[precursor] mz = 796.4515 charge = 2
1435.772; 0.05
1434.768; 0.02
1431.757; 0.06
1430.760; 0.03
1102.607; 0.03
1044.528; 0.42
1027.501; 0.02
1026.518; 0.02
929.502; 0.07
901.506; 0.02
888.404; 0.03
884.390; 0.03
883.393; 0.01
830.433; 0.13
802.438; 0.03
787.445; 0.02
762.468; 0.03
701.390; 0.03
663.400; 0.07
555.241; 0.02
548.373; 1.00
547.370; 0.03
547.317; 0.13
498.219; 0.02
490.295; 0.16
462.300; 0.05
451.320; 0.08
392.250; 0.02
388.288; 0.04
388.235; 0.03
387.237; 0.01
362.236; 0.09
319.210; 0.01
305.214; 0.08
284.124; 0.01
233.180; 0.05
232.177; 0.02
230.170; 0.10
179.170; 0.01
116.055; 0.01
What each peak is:
- int PGE, 284.124
- intact tag, 305.214
- b1, 362.236
- y1, 451.320
- a2, 462.300
- b2, 490.295
- int PGEVD, 498.219
- b3, 547.317
- y2, 548.373
- y3, 663.400
- b5, 701.390
- y4, 762.468
- precursor-H2O++, 787.445
- a6, 802.438
- b6, 830.433
- a7, 901.506
- b7, 929.502
- b8-H2O, 1026.518
- b8-NH3, 1027.501
- b8, 1044.528
- y8, 1102.607
Interpretation: [TMTpro]-GQGPGEVDPK[TMTpro]
Certainty: 99%
Runners-up: n/a
Mods: a TMTpro tag on the N-terminus and a TMTpro tag on K10; Chemical formula: C57[13C]14H116N14[15N]4O22; Theoretical neutral mass: 1590.8863 Da; Error: +1.4 ppm; Share of listed intensity explained: 81%; Backbone bonds with an ion: 8 of 9; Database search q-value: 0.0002; Residues whose order the peaks leave open: P4-G5

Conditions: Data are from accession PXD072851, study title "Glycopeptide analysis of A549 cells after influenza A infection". Sample conditions: organism: Homo sapiens; influenza A virus; strain: A549; material: cells; fraction: F13. Digestion: trypsin. Fragmentation = HCD.